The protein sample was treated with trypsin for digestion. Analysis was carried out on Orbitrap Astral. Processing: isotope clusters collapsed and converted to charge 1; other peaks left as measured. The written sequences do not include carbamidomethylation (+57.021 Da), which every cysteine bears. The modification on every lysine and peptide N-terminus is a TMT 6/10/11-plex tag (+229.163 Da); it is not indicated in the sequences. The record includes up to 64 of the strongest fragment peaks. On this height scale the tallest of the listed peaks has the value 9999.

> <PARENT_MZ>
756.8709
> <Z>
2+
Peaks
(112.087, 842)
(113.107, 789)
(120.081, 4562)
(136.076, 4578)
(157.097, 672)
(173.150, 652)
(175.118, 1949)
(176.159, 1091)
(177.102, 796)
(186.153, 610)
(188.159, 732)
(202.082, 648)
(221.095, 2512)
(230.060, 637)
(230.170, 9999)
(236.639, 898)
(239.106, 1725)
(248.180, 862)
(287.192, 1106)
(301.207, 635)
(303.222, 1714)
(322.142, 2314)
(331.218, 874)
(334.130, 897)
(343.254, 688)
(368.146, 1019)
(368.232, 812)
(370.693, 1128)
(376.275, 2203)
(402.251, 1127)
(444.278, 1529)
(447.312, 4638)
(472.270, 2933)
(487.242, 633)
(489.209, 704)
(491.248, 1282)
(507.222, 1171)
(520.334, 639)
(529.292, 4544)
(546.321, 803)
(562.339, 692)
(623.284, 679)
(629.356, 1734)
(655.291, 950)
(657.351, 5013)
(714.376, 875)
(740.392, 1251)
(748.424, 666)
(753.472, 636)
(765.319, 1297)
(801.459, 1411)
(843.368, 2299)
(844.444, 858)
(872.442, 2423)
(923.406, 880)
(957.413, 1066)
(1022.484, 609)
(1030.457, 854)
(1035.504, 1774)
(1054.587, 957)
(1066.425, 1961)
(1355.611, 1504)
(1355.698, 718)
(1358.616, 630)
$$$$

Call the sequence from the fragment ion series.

The precursor's neutral mass is 1511.727 Da, given m/z 756.8709 and charge 2+.

y series read C-terminus first; origin at water plus a proton (19.018):
y1 376.275: +357.257 = K(+229.16)
y2 447.312: +71.037 = A
y3 562.339: +115.027 = D
y4 748.424: +186.085 = W
y6 1022.484: +274.060 = possibly C(+57.02) + N (order not shown)
Final y -> MH+: 490.25 = possibly C(+57.02) + T, or M(+15.99) + N, after taking off the terminal +229.16 (order not shown)

Reading from the N-terminal end, the b series starts at a proton (1.007):
b1 331.218: +330.211 = T with the terminal +229.16
b2 491.248: +160.030 = C(+57.02)
b4 765.319: +274.071 = possibly C(+57.02) + N (order not shown)
b6 1066.425: +301.106 = possibly D + W (order not shown)
What remains between the final b ion and the whole peptide (MH+, less water)? 428.30 = possibly A + K(+229.16) (order not shown)

That gives TC<274.071>WDAK; these steps do not settle the rest.

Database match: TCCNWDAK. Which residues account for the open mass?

274.071 = C[Carbamidomethyl]N (calculated 274.074)
The whole peptide comes to 1511.727 Da, against 1511.727 measured.

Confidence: 0.99
Fragment assignments:
230.17 → cleaved tag
303.22 → a1
331.22 → b1
376.28 → y1
447.31 → y2
491.25 → b2
562.34 → y3
623.28 → a3
748.42 → y4
765.32 → b4
844.44 → y5-H2O
1022.48 → y6
1066.43 → b6